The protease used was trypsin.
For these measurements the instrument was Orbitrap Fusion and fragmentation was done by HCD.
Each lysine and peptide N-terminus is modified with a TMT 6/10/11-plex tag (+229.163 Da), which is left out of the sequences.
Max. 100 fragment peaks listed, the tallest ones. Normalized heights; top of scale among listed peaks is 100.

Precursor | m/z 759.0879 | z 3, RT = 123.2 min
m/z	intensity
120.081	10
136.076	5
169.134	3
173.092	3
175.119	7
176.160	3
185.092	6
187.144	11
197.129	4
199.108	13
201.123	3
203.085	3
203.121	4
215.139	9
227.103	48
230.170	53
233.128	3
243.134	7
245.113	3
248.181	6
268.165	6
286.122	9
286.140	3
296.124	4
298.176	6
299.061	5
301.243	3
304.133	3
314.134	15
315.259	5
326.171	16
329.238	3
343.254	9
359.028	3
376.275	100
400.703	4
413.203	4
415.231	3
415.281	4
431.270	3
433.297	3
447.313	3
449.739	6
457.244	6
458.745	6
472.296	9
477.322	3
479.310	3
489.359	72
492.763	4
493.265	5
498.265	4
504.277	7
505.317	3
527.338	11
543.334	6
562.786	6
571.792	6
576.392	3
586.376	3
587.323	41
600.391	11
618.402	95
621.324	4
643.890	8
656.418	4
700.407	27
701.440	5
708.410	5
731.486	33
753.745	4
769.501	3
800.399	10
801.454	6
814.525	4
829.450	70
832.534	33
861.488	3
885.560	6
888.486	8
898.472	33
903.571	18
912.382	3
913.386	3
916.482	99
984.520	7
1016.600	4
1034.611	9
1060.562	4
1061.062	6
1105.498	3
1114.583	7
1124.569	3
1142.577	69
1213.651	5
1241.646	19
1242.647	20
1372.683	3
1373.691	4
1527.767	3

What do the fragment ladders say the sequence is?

Since the precursor at m/z 759.0879 has charge 3+, its neutral mass is 2274.242 Da.

Starting from water plus a proton (19.018), the y series reads from the C-terminus:
y1 376.275: +357.257 = K(+229.16)
y2 489.359: +113.084 = L/I
y3 618.402: +129.043 = E
y4 731.486: +113.084 = L/I
y5 832.534: +101.048 = T
y6 903.571: +71.037 = A
y7 1034.611: +131.040 = M
Interval from the last y ion to the full peptide (MH+): 1240.64 = an unread stretch

Reading from the N-terminal end, the b series starts at a proton (1.007):
b1 343.254: +342.247 = L/I with the terminal +229.16
b2 472.296: +129.042 = E
b3 587.323: +115.027 = D
b4 700.407: +113.084 = L/I
b5 829.450: +129.043 = E
b6 916.482: +87.032 = S
b8 1142.577: +226.095 = a gap that fits E + P (order open)
b9 1241.646: +99.069 = V
b10 1372.683: +131.037 = M

From these steps alone: LEDLES<226.095>VMATLELK. Each L may be isoleucine.

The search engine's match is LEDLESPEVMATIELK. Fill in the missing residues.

Gap 226.095 -> PE (226.095)
Total: 2274.243 Da calculated, 2274.242 Da from the precursor.

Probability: 99%
Annotation: 376.28 [y1], 489.36 [y2], 618.40 [y3], 731.49 [y4], 832.53 [y5], 903.57 [y6], 1034.61 [y7], 343.25 [b1], 472.30 [b2], 587.32 [b3], 700.41 [b4], 829.45 [b5], 916.48 [b6], 1142.58 [b8], 1241.65 [b9], 1372.68 [b10], 600.39 [y3-H2O], 814.53 [y5-H2O], 885.56 [y6-H2O], 1016.60 [y7-H2O], 898.47 [b6-H2O], 1124.57 [b8-H2O], 315.26 [a1], 801.45 [a5], 888.49 [a6], 1114.58 [a8], 1213.65 [a9], 173.09 [internal-AT], 185.09 [internal-SP], 187.14 [internal-TI-CO], 197.13 [internal-TI-H2O], 199.11 [internal-PE-CO], 203.09 [internal-MA], 215.14 [internal-TI], 227.10 [internal-PE], 243.13 [internal-LE], 286.12 [internal-MAT-H2O], 296.12 [internal-ESP-H2O], 304.13 [internal-MAT], 314.13 [internal-ESP], 326.17 [internal-PEV], 413.20 [internal-SPEV], 230.17 [cleaved tag], 1242.65 [b9 M+1], 1373.69 [b10 M+1]